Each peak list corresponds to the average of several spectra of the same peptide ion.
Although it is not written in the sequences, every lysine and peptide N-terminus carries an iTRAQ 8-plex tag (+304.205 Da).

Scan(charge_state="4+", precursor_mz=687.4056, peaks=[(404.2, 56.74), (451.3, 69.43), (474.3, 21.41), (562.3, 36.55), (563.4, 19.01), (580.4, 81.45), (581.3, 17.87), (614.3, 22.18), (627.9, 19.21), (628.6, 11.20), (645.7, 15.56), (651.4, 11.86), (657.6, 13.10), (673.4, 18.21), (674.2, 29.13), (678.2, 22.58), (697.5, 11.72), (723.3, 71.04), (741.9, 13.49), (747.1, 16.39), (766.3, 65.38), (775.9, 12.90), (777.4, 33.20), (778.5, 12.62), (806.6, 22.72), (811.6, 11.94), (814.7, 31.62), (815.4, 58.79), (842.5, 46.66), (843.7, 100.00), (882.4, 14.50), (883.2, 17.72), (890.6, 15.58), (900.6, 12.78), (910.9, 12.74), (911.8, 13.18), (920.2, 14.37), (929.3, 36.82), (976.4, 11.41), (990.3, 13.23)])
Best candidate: VPLYIGSTEEVEKLEK (prob. 99%)
Molecular formula: C104[13C]21H208N27[15N]3O37
Intensity explained: 41%
Protein match: Fructose-1,6-bisphosphatase 1, chloroplastic (CFBP1, P25851)
Stretches of unproven order: P2-L3, S7-T8, K13-L14
Peaks accounted for: {"404.2": "b1", "451.3": "y1", "580.4": "y2", "581.3": "y2 M+1", "614.3": "b3", "627.9": "y5^2", "657.6": "y12^3", "697.5": "b10^2", "747.1": "b11^2", "777.4": "b4", "778.5": "b4 M+1", "806.6": "y8^2", "811.6": "b12^2", "890.6": "b5", "900.6": "y10^2", "920.2": "y11-H2O^2", "929.3": "y11^2"}

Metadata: Source organism: Arabidopsis thaliana. The technique used to fragment the peptides was CID. Fragment m/z values are accurate only to about 0.5.